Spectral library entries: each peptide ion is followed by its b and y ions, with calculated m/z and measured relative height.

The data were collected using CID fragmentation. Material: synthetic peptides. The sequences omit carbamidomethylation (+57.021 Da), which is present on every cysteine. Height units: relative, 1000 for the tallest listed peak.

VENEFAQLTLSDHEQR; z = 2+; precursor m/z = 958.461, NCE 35
> 303.178 118 y2
> 343.161 30 b3
> 432.220 97 y3
> 472.204 43 b4
> 493.239 6 y8²⁺
> 549.781 3 y9²⁺
> 569.279 491 y4
> 619.272 82 b5
> 649.328 49 y11²⁺
> 684.306 273 y5
> 690.309 84 b6
> 722.863 83 y12²⁺
> 742.854 18 b13²⁺
> 771.338 861 y6
> 787.384 83 y13²⁺
> 807.376 28 b14²⁺
> 818.368 106 b7
> 871.405 18 b15²⁺
> 884.422 560 y7
> 908.927 69 y15²⁺
> 931.452 253 b8
> 985.470 1000 y8
> 1032.500 76 b9
> 1098.554 646 y9
> 1145.584 58 b10
> 1226.612 442 y10
> 1232.616 42 b11
> 1297.650 503 y11
> 1347.643 39 b12
> 1444.718 197 y12
> 1484.702 77 b13
> 1573.760 15 y13
> 1613.744 164 b14
> 1687.803 12 y14
> 1741.803 75 b15
> 1816.846 1 y15

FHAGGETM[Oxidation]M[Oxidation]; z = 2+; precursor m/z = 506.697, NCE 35
> 166.053 395 y1
> 207.100 1 b4²⁺
> 285.135 346 b2
> 300.132 2 b6²⁺
> 313.089 320 y2
> 350.656 25 b7²⁺
> 356.172 145 b3
> 413.193 59 b4
> 414.136 403 y3
> 424.174 172 b8²⁺
> 433.163 12 y8²⁺
> 470.215 71 b5
> 543.179 15 y4
> 599.257 444 b6
> 600.200 163 y5
> 657.222 88 y6
> 700.305 287 b7
> 728.259 175 y7
> 847.340 1000 b8
> 865.318 9 y8

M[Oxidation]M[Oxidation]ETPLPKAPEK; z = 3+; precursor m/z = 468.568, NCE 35
> 147.113 99 y1
> 187.108 4 y3²⁺
> 276.155 6 y2
> 295.078 217 b2
> 335.200 683 y6²⁺
> 373.208 76 y3
> 391.742 51 y7²⁺
> 424.121 150 b3
> 440.269 492 y8²⁺
> 444.245 168 y4
> 490.792 1000 y9²⁺
> 516.249 68 b9²⁺
> 525.168 441 b4
> 555.314 708 y10²⁺
> 564.775 4 b10²⁺
> 572.340 224 y5
> 622.221 162 b5
> 628.831 531 y11²⁺
> 629.296 531 b11²⁺
> 669.393 927 y6
> 735.305 407 b6
> 782.477 16 y7
> 832.358 3 b7
> 879.530 42 y8
> 960.453 15 b8
> 980.578 2 y9
> 1031.490 41 b9

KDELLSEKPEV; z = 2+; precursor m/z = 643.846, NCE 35
> 244.129 140 b2
> 247.129 13 y2
> 300.174 1 b5²⁺
> 344.182 616 y3
> 373.172 69 b3
> 401.221 1 y7²⁺
> 408.211 3 b7²⁺
> 472.258 260 b8²⁺
> 472.277 260 y4
> 486.256 117 b4
> 520.785 60 b9²⁺
> 579.798 5 y10²⁺
> 585.306 402 b10²⁺
> 599.340 532 b5
> 601.319 134 y5
> 686.372 113 b6
> 688.351 730 y6
> 801.435 439 y7
> 815.415 401 b7
> 914.519 176 y8
> 943.509 1000 b8
> 1040.562 23 b9
> 1043.562 203 y9
> 1158.589 420 y10
> 1169.605 8 b10

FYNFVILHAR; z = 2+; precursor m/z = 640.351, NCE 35
> 246.156 65 y2
> 305.195 7 y5²⁺
> 311.139 100 b2
> 354.729 15 y6²⁺
> 383.215 313 y3
> 425.182 244 b3
> 428.264 20 y7²⁺
> 485.285 363 y8²⁺
> 496.299 604 y4
> 553.295 19 b9²⁺
> 566.817 169 y9²⁺
> 572.250 295 b4
> 609.383 1000 y5
> 671.319 140 b5
> 708.452 760 y6
> 784.403 108 b6
> 855.520 412 y7
> 897.487 62 b7
> 969.563 463 y8
> 1034.546 100 b8
> 1105.583 61 b9
> 1132.626 25 y9

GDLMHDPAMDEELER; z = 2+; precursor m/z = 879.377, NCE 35
> 286.140 27 b3
> 304.162 6 y2
> 417.180 43 b4
> 417.246 43 y3
> 419.182 6 b8²⁺
> 461.203 4 y7²⁺
> 542.215 1 b10²⁺
> 545.248 4 y9²⁺
> 546.288 44 y4
> 554.239 178 b5
> 606.737 2 b11²⁺
> 669.266 657 b6
> 671.291 620 y11²⁺
> 675.331 218 y5
> 736.811 15 y12²⁺
> 766.319 11 b7
> 790.358 80 y6
> 792.321 19 b14²⁺
> 837.356 36 b8
> 850.866 9 y14²⁺
> 921.398 52 y7
> 968.396 32 b9
> 992.435 28 y8
> 1083.423 89 b10
> 1089.488 1000 y9
> 1204.515 281 y10
> 1212.466 13 b11
> 1341.509 90 b12
> 1341.574 90 y11
> 1454.593 4 b13
> 1472.614 5 y12
> 1583.635 6 b14
> 1585.698 24 y13

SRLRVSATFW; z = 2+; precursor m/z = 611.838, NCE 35
> 205.097 325 y1
> 244.140 126 b2
> 306.701 20 b5²⁺
> 350.217 93 b6²⁺
> 352.166 436 y2
> 357.224 44 b3
> 385.735 76 b7²⁺
> 433.730 8 y7²⁺
> 436.259 282 b8²⁺
> 453.213 57 y3
> 490.272 5 y8²⁺
> 509.793 1000 b9²⁺
> 513.326 161 b4
> 524.250 25 y4
> 568.322 149 y9²⁺
> 699.426 17 b6
> 710.351 26 y6
> 770.463 37 b7
> 866.452 73 y7
> 871.511 53 b8
> 979.536 370 y8
> 1018.579 120 b9

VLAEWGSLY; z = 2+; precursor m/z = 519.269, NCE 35
> 182.081 718 y1
> 213.160 104 b2
> 284.197 67 b3
> 295.165 308 y2
> 382.197 59 y3
> 413.239 559 b4
> 439.219 357 y4
> 599.319 447 b5
> 625.298 780 y5
> 656.340 104 b6
> 743.372 283 b7
> 754.341 75 y6
> 825.378 62 y7
> 856.456 1000 b8

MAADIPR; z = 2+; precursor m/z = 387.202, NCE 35
> 175.119 312 y1
> 203.085 366 b2
> 250.645 1 y4²⁺
> 272.172 104 y2
> 274.122 130 b3
> 286.164 14 y5²⁺
> 321.682 12 y6²⁺
> 500.283 219 y4
> 502.233 47 b5
> 571.320 1000 y5
> 599.286 4 b6
> 642.357 331 y6